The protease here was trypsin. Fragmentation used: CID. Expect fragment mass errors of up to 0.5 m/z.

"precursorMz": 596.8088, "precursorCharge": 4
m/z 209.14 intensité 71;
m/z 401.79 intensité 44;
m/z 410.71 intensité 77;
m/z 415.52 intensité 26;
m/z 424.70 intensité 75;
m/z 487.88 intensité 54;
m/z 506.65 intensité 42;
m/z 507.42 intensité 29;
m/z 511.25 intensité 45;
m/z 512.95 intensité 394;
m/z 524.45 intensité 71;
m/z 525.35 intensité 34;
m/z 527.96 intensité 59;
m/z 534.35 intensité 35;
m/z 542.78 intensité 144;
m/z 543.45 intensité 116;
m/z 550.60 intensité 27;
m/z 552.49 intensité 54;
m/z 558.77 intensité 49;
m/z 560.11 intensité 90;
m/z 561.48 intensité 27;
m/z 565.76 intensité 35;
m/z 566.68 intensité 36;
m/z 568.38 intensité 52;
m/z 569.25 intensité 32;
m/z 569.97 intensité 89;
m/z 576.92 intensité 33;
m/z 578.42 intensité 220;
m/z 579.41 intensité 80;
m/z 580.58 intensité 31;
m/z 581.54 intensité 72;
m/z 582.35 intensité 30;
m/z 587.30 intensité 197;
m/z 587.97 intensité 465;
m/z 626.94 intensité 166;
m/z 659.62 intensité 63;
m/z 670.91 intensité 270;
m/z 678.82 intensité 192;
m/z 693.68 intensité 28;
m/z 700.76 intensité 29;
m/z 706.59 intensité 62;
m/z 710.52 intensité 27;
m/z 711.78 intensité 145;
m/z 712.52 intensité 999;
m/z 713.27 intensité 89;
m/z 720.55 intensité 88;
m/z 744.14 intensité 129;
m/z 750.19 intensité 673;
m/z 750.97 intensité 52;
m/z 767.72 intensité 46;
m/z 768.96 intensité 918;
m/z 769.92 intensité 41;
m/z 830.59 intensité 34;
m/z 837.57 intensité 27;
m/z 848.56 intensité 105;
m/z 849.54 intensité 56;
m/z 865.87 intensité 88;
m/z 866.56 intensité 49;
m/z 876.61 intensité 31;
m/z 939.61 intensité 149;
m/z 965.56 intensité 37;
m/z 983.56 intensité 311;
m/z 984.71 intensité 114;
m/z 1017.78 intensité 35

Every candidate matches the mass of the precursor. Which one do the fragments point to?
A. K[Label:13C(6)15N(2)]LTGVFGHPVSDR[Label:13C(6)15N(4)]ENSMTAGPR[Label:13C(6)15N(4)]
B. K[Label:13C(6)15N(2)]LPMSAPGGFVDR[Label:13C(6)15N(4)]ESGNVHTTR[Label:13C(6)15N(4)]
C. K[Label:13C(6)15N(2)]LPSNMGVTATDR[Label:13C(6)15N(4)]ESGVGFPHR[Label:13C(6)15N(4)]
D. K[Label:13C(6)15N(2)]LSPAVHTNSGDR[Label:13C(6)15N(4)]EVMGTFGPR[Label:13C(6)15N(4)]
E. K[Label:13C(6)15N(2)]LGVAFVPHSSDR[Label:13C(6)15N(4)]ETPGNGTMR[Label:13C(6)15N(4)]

Answer: A
b and y ions matched: 25 for A, 9 for B, 10 for C, 7 for D and 14 for E.

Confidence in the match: very strong, 99%
Peak identities:
ion	m/z
y20^3 or y7-NH3	712.52
y14^2	768.96
y12^2	670.91
y17^2	939.61
b7	711.78
b8	848.56
y10^2	569.97
y13^2	720.55
b8 13C	849.54
b11^2	566.68
y19^2	1017.78
b7-H2O	693.68